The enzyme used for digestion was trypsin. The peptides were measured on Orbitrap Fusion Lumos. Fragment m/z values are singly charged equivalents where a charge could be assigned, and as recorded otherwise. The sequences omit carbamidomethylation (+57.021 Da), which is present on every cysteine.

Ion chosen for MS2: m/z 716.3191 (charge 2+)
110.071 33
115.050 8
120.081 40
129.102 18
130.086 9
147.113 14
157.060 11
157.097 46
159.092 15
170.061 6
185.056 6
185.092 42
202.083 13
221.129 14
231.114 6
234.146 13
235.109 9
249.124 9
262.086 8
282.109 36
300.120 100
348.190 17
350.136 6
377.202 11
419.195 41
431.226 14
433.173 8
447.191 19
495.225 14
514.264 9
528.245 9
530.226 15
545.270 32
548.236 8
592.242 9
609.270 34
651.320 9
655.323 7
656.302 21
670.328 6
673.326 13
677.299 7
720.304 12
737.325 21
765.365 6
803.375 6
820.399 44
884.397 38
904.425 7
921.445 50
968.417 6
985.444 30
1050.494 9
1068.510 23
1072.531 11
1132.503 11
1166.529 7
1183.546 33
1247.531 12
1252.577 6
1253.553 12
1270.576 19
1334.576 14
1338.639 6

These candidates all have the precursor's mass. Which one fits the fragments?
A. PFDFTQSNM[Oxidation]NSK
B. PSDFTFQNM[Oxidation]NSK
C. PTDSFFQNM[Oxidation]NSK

B, sequence PSDFTFQNM[Oxidation]NSK. The matched b and y ions number 6 for A, 15 for B and 9 for C.

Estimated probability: 0.90
Identified fragments: {"b(3)": 300.120, "y(8)-CH4SO": 921.445, "a(2)": 157.097, "y(7)-CH4SO": 820.399, "b(2)": 185.092, "a(4)": 419.195, "Imm-F": 120.081, "y(7)": 884.397, "b(3)-H2O": 282.109, "y(5)": 609.270, "y(10)-CH4SO": 1183.546, "y(5)-CH4SO": 545.270, "y(8)": 985.444, "y(9)-CH4SO": 1068.510, "y(6)": 737.325, "b(4)": 447.191, "y(11)-CH4SO": 1270.576, "y(1)-H2O": 129.102, "y(3)": 348.190, "b(5)-H2O": 530.226, "y(11)": 1334.576, "y(4)-CH4SO": 431.226, "y(4)": 495.225, "int(FT-CO)": 221.129, "y(1)": 147.113, "y(6)-CH4SO": 673.326, "int(NS)": 202.083, "y(2)": 234.146, "y(10)": 1247.531, "y(6)-NH3": 720.304, "y(9)": 1132.503, "y(1)-NH3": 130.086, "int(FT)": 249.124, "y(5)-NH3": 592.242, "int(NM[Oxidation])": 262.086, "b(5)": 548.236, "b(6)-H2O": 677.299, "int(FT-H2O)": 231.114, "int(SDF)": 350.136, "y(8)-NH3": 968.417}